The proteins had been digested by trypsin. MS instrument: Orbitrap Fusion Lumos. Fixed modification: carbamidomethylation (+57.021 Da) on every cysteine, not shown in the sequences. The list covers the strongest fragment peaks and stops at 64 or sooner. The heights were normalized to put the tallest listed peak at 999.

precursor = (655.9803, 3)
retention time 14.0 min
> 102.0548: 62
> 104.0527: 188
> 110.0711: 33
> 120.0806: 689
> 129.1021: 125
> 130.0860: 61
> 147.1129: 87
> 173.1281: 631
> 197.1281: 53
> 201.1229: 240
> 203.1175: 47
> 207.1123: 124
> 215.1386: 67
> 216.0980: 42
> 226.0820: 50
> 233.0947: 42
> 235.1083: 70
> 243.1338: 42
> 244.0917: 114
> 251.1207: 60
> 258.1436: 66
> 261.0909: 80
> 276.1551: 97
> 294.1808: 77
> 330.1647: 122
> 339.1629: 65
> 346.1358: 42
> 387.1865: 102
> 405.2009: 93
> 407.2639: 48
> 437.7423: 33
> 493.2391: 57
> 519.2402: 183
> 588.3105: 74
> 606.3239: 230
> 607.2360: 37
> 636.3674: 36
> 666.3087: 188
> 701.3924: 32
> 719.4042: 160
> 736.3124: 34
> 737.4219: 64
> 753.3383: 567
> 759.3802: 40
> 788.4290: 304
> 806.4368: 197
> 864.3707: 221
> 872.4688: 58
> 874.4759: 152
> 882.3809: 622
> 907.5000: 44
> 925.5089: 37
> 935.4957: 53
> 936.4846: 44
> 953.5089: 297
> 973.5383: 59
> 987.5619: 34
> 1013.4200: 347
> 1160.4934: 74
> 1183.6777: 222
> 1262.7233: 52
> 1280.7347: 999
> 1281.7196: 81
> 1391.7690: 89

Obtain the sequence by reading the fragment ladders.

Charge 3+ and m/z 655.9803 put the neutral mass of the precursor at 1964.919 Da.

y ladder, read from the C-terminal end, beginning with water plus a proton (19.018):
y1 147.1129: +128.0951 = K
y2 276.1551: +129.0422 = E
y3 405.2009: +129.0458 = E
y4 519.2402: +114.0393 = N
y5 666.3087: +147.0685 = F
y6 753.3383: +87.0296 = S
y7 882.3809: +129.0426 = E
y8 1013.4200: +131.0391 = M
y9 1160.4934: +147.0734 = F
What remains between the final y ion and the whole peptide (MH+)? 805.43 = a stretch that the mass alone does not identify

b series from the N-terminal end, starting value H+ (1.007):
b(n) 493.2391: +492.2318 = a stretch that the mass alone does not identify
b(n) 606.3239: +113.0848 = L/I
b(n) 719.4042: +113.0803 = L/I
b(n) 806.4368: +87.0326 = S
b(n) 953.5089: +147.0721 = F

Result: <492.2318>LLSFMESFNEEK, incomplete where a mass is shown. Each L may be isoleucine.

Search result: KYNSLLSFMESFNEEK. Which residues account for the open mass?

Gap 492.2318 -> KYNS (492.233)
Peptide mass: 1964.919 Da (calculated).

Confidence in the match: 99%
Labelled peaks:
102.0548: imm E
104.0527: imm M
120.0806: imm F
129.1021: y1-H2O+
130.0860: y1-NH3+
147.1129: y1+
173.1281: int. SL-CO
201.1229: int. SL
207.1123: int. SF-CO
216.0980: int. NE-CO
226.0820: int. NE-H2O
233.0947: int. ME-CO
235.1083: int. SF
244.0917: int. NE
251.1207: y4-H2O++
258.1436: y2-H2O+
261.0909: int. ME
276.1551: y2+
387.1865: y3-H2O+
405.2009: y3+
493.2391: b4+
519.2402: y4+
588.3105: b5-H2O+
606.3239: b5+
666.3087: y5+
701.3924: b6-H2O+
719.4042: b6+
736.3124: y6-NH3+
753.3383: y6+
788.4290: b7-H2O+
806.4368: b7+
864.3707: y7-H2O+
882.3809: y7+
925.5089: a8+
935.4957: b8-H2O+
936.4846: b8-NH3+
953.5089: b8+
1013.4200: y8+
1160.4934: y9+